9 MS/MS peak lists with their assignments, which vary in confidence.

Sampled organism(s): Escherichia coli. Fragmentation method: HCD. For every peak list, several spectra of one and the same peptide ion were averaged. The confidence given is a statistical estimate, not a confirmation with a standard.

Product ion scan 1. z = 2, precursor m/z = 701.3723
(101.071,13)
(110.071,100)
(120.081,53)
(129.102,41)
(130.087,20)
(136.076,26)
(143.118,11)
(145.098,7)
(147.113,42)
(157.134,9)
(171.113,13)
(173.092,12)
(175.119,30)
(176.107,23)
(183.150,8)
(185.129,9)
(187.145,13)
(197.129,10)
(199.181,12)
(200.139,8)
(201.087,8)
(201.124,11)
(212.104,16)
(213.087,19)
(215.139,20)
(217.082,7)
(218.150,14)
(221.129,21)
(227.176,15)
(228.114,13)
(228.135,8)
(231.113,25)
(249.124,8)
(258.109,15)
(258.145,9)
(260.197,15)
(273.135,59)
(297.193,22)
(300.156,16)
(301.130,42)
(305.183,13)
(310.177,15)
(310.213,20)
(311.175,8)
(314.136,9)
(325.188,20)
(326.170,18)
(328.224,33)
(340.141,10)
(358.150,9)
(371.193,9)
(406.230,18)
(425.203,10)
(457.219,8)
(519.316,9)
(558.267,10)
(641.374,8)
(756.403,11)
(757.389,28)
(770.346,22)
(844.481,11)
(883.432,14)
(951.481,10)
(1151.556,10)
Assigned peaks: y1+ +K = 147.113; y2+ +A = 218.150; y3+ +S = 305.183; y4+ +T = 406.230; y5+ +L = 519.316; y8+ +PDI = 844.481; b2+ +HY = 301.130; b3+ +G = 358.150; b4+ +V = 457.219; b5+ +T = 558.267; b7+ +PD = 770.346; b8+ +I = 883.432; y1-H2O+ = 129.102; y1-NH3+ = 130.087; y2-H2O+ = 200.139; y2-NH3+ = 201.124; b3-H2O+ = 340.141; a2+ = 273.135; internal-GVT = 258.145; internal-ILT-H2O = 310.213; internal-TPD = 314.136; internal-PDI = 326.170; internal-ILT = 328.224; imm H = 110.071; imm Y = 136.076
Suggested sequence: HYGVTPDILTSAK
Confidence: 99%
Calculated monoisotopic mass: 1400.7300 Da; Matched intensity: 50%; From protein: Acetylornithine/succinyldiaminopimelate aminotransferase (argD, P18335); Order not shown by the fragments: H1-Y2, P6-D7

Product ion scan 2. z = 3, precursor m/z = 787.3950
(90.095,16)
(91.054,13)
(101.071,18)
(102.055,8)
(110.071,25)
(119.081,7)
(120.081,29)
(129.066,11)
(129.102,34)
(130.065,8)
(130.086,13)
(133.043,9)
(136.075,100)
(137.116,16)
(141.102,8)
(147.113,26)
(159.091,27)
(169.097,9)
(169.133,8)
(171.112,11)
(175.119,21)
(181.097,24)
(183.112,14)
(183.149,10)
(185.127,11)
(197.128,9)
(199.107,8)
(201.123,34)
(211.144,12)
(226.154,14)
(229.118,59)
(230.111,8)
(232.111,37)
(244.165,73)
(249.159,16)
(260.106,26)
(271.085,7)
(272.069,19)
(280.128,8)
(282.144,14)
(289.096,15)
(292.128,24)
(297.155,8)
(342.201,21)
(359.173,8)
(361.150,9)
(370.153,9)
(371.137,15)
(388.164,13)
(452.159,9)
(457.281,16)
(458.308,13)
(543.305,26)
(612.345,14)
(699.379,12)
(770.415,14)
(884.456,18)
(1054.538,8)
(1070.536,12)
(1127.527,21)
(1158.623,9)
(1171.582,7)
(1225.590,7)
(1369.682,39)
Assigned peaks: y1+ +K = 147.113; y2+ +P = 244.165; y5+ +PRD = 612.345; y6+ +S = 699.379; y7+ +A = 770.415; y8+ +N = 884.456; y9+ +W = 1070.536; y10+ +T = 1171.582; y12+ +PT = 1369.682; b2+ +ID = 229.118; b3+ +L = 342.201; y1-H2O+ = 129.102; y1-NH3+ = 130.086; y2-H2O+ = 226.154; a2+ = 201.123; internal-VP-CO = 169.133; internal-PT-CO = 171.112; internal-PT-H2O = 181.097; internal-VP = 197.128; internal-PT = 199.107; internal-C(+57.02)V-CO = 232.111; internal-C(+57.02)V = 260.106; internal-QC(+57.02) = 289.096; internal-YQ = 292.128; internal-C(+57.02)VV = 359.173; internal-QC(+57.02)V = 388.164; internal-YQC(+57.02) = 452.159; imm Q = 101.071; imm C(cam) = 133.043; imm Y = 136.075; imm W = 159.091
Suggested sequence: IDLYQC(+57.02)VVPTTWNASPRDPK
Confidence: 99%
Calculated monoisotopic mass: 2359.1631 Da; Matched intensity: 63%; From protein: Hydrogenase-1 large chain (hyaB, P0ACD8); Order not shown by the fragments: I1-D2, Y4-V8, P9-T10, P16-D18

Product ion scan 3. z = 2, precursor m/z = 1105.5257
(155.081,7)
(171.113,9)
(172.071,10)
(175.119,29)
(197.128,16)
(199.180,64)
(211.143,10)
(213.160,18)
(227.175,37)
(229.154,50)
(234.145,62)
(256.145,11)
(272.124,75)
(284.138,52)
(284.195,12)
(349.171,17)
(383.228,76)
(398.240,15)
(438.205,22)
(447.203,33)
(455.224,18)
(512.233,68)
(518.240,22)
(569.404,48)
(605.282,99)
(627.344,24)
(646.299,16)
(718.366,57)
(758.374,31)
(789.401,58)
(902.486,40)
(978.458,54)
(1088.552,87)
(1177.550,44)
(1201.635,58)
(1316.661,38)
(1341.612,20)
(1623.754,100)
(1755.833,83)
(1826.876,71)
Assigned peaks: y2+ +SK = 234.145; y3+ +D = 349.171; y4+ +Y = 512.233; y6+ +FV = 758.374; y8+ +GY = 978.458; y10+ +AQ = 1177.550; y13+ +PWY = 1623.754; b2+ +II = 227.175; b3+ +G = 284.195; a2+ = 199.180; internal-PWY = 447.203; internal-PWYA = 518.240; internal-PWYAQ = 646.299
Suggested sequence: IIGN(+0.98)STPWYAQGYFVYDSK
Confidence: 99%
Calculated monoisotopic mass: 2209.0368 Da; Matched intensity: 34%; From protein: Probable pyruvate-flavodoxin oxidoreductase (ydbK, P52647); Order not shown by the fragments: N4-T6, P7-Y9, A10-Q11, G12-Y13, F14-V15, S18-K19

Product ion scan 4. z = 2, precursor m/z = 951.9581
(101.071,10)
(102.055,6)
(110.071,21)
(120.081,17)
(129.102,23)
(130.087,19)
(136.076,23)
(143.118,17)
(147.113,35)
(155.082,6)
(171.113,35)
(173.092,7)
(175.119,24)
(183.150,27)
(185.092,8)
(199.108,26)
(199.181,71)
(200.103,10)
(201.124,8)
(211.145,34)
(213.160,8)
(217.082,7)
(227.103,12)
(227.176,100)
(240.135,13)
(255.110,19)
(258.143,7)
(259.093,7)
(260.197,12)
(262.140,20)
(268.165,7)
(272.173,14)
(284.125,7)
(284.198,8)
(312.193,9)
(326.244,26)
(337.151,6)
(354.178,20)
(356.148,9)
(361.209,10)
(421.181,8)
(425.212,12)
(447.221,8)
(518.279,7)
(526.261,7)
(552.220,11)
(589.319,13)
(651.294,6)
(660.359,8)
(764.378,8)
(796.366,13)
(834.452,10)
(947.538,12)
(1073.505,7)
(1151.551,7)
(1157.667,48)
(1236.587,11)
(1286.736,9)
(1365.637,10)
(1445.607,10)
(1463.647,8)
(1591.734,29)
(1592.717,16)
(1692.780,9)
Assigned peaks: y1+ +K = 147.113; y16+ = 1692.780; b2+ +IP = 211.145; b7+ = 764.378; y1-H2O+ = 129.102; y1-NH3+ = 130.087; y2-H2O+ = 258.143; a2+ = 183.150; imm E = 102.055; imm H = 110.071; imm F = 120.081
Suggested sequence: IPADHMVLMAGFTAGN(+0.98)EK
Confidence: 60%

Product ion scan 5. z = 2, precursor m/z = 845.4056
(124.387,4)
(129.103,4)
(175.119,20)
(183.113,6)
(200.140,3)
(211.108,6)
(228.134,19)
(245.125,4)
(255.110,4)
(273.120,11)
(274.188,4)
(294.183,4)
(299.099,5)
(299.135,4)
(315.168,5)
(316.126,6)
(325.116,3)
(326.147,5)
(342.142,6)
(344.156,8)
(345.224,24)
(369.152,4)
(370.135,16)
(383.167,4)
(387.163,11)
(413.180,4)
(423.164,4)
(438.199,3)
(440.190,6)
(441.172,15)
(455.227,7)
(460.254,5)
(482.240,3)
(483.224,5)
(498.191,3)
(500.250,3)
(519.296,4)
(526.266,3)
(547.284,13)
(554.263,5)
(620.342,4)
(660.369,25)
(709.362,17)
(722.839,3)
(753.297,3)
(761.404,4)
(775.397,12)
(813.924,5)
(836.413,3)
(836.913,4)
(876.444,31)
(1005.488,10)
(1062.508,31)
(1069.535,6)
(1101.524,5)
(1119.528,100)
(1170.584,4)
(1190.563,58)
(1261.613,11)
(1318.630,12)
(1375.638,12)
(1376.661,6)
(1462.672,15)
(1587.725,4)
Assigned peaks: y1+ +R = 175.119; y2+ +V = 274.188; y3+ +A = 345.224; y4+ +D = 460.254; y5+ +S = 547.284; y6+ +L = 660.369; y7+ +D = 775.397; y8+ +T = 876.444; y9+ +E = 1005.488; y10+ +G = 1062.508; y11+ +G = 1119.528; y12+ +A = 1190.563; y13+ +A = 1261.613; y14+ +G = 1318.630; y15+ +G = 1375.638; y16+ +S = 1462.672; b2+ +IN = 228.134; b3+ +S = 315.168; b6+ +GGA = 500.250; y11-H2O+ = 1101.524; y16-H2O++ = 722.839; b2-NH3+ = 211.108; b6-H2O+ = 482.240; b6-NH3+ = 483.224; b7-NH3+ = 554.263; a2+ = 200.140; internal-SGGA = 273.120; internal-NSGG = 316.126; y15+ isotope = 1376.661
Suggested sequence: INSGGAAGGETDLSDAVR
Confidence: 99%
Calculated monoisotopic mass: 1688.7966 Da; Matched intensity: 71%; From protein: Fructose-bisphosphate aldolase class 1 (fbaB, P0A991); Order not shown by the fragments: I1-N2

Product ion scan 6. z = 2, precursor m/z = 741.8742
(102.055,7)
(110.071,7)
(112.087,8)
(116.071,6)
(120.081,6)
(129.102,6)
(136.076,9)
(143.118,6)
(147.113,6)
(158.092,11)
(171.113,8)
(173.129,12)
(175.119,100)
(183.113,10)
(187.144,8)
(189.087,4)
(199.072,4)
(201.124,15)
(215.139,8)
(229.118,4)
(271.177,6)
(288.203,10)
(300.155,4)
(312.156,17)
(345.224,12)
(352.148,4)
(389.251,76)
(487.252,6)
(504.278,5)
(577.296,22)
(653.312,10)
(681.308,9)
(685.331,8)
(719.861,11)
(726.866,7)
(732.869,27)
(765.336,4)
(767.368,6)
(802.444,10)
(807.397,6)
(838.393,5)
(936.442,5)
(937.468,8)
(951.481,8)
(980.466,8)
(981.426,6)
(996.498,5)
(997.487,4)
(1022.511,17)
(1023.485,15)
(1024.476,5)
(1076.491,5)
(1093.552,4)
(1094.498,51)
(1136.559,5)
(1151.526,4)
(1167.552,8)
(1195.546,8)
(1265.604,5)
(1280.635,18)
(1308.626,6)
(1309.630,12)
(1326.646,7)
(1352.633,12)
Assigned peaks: y1+ +R = 175.119; y2+ +L = 288.203; y3+ +T = 389.251; y4+ +D = 504.278; y7+ +GQI = 802.444; y10++ +LSE(+21.98) = 577.296; y12++ +SE = 685.331; b2+ +IS = 201.124; b6+ = 681.308; b10+ = 1094.498; b11+ +T = 1195.546; b12+ +L = 1308.626; y1-NH3+ = 158.092; y2-NH3+ = 271.177; y4-NH3+ = 487.252; y8-NH3+ = 936.442; y10-NH3+ = 1136.559; y11-NH3+ = 1265.604; y12-NH3+ = 1352.633; b2-H2O+ = 183.113; b3-H2O+ = 312.156; b10-H2O+ = 1076.491; a2+ = 173.129; a6+ = 653.312; a11+ = 1167.552; a12+ = 1280.635; precursor-H2O++ = 732.869; internal-TL-CO = 187.144; internal-TL = 215.139; internal-ID = 229.118; internal-LSE(+21.98) = 352.148; imm E = 102.055; imm R-NH3 = 112.087
Suggested sequence: ISELSEGQIDTLR + a sodium ion in place of a proton (+21.982 Da) (site open)
Confidence: 99%
From protein: Small ribosomal subunit protein uS13 (rpsM, P0A7S9)

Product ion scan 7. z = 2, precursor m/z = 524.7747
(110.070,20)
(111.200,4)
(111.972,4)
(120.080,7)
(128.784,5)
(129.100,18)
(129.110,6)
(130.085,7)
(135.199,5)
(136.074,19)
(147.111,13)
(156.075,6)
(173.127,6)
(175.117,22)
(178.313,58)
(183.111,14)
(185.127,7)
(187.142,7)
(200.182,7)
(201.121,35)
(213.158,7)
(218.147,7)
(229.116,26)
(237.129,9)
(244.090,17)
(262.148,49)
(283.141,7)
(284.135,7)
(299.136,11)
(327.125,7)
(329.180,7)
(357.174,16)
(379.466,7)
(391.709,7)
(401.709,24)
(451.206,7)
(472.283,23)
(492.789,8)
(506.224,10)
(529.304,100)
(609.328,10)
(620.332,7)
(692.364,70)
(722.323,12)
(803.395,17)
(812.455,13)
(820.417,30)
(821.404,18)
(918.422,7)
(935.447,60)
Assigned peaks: y1+ +R = 175.117; y2+ +S = 262.148; y4+ +PI = 472.283; y5+ +G = 529.304; y6+ +Y = 692.364; y7+ +Q = 820.417; y8+ +D = 935.447; b2+ +ID = 229.116; b3+ +Q = 357.174; y7-NH3+ = 803.395; y7-H2O++ = 401.709; y8-NH3+ = 918.422; a2+ = 201.121; a3+ = 329.180; internal-DQ = 244.090; imm R = 129.110; imm Y = 136.074
Suggested sequence: IDQYGPISR
Confidence: 99%
Calculated monoisotopic mass: 1047.5349 Da; Matched intensity: 61%; From protein: DNA-binding transcriptional dual regulator NagC (nagC, P0AF20); Order not shown by the fragments: P6-I7

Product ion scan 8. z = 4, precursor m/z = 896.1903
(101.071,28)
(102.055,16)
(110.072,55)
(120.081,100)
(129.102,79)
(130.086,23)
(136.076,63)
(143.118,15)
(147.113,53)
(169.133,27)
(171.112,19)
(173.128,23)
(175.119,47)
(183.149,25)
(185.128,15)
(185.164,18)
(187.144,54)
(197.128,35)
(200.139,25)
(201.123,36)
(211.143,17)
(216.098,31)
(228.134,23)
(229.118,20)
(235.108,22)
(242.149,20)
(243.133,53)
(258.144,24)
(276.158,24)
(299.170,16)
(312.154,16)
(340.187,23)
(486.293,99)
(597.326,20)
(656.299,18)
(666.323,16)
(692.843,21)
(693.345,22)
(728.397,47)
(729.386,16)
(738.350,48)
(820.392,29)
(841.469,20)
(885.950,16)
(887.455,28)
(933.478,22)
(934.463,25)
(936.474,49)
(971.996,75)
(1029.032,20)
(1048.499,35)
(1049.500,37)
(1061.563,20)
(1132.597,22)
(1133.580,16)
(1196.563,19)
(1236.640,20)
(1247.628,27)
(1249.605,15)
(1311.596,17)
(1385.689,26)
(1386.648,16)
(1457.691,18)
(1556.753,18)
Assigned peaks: y1+ +K = 147.113; y2+ +E = 276.158; y4+ +PL = 486.293; y6+ +NQ = 728.397; y7+ +I = 841.469; y9+ +GY = 1061.563; y10+ +A = 1132.597; y11+ +D = 1247.628; y12++ +H = 692.843; y14+ +TA = 1556.753; y16++ +TI = 885.950; y17++ +T = 936.474; y18++ +A = 971.996; b2+ +IE = 243.133; b7+ = 738.350; b9+ +PV = 934.463; b10+ +D = 1049.500; b11+ +F = 1196.563; b12+ +D = 1311.596; b12++ = 656.299; b15++ +TNI = 820.392; y1-H2O+ = 129.102; y1-NH3+ = 130.086; y2-H2O+ = 258.144; y5-NH3+ = 597.326; y5-NH3++ = 299.170; internal-PV-CO = 169.133; internal-PL-CO = 183.149; internal-IA = 185.128; internal-PV = 197.128; internal-NI-CO = 200.139; internal-PL = 211.143; internal-TN = 216.098; internal-NI = 228.134; internal-PVD = 312.154; internal-PLE = 340.187; imm Q = 101.071; imm E = 102.055; imm H = 110.072; imm F = 120.081; imm Y = 136.076; y12++ isotope = 693.345
Suggested sequence: IEN(+0.98)ATHAPVDFDTNIATTITAHDAGYINQPLEK
Confidence: 99%
Calculated monoisotopic mass: 3580.7322 Da; Matched intensity: 73%; From protein: PFL-like enzyme TdcE (tdcE, P42632); Order not shown by the fragments: I1-E2, N3-A7, P8-V9, T13-I15, T18-I19, T20-A21, G25-Y26, N28-Q29, P30-L31

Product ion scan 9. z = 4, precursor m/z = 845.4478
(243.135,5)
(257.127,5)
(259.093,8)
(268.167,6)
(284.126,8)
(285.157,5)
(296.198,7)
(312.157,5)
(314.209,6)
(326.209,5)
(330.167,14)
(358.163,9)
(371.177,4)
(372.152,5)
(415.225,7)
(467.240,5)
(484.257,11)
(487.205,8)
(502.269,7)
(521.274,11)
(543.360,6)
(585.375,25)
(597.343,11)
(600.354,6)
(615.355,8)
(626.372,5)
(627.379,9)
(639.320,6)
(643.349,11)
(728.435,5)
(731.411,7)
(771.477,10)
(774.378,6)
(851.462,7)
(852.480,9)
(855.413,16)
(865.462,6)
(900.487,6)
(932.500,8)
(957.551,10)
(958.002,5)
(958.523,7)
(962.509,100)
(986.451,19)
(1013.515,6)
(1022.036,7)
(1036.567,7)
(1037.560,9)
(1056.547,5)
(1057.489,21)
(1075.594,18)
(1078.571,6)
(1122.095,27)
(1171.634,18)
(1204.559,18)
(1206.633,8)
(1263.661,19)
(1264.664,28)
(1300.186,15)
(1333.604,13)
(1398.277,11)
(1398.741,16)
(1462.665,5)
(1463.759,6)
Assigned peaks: y5+ = 585.375; y7+ +SV = 771.477; y8+ +W = 957.551; y15++ = 900.487; y16++ +D = 958.002; y17++ +Q = 1022.036; y18++ +L = 1078.571; y19++ +S = 1122.095; y20++ +V = 1171.634; y21++ +W = 1264.664; y22++ +A = 1300.186; y24++ +PV = 1398.277; y24+++ = 932.500; b9+ = 851.462; b10+ +W = 1037.560; y17-NH3++ = 1013.515; b12-NH3+ = 1206.633; internal-GQA = 257.127; internal-PVA = 268.167; internal-ADP = 284.126; internal-VGQ = 285.157; internal-LTV-H2O = 296.198; internal-DPV = 312.157; internal-LTV = 314.209; internal-GQAD = 372.152
Suggested sequence: IVGQADPVAWVSLQDIQDKDDKWSVPLTVR
Confidence: 90%
Calculated monoisotopic mass: 3377.7620 Da; Matched intensity: 35%; Order not shown by the fragments: I1-D6, P7-V8, I16-K22, S24-V25, P26-R30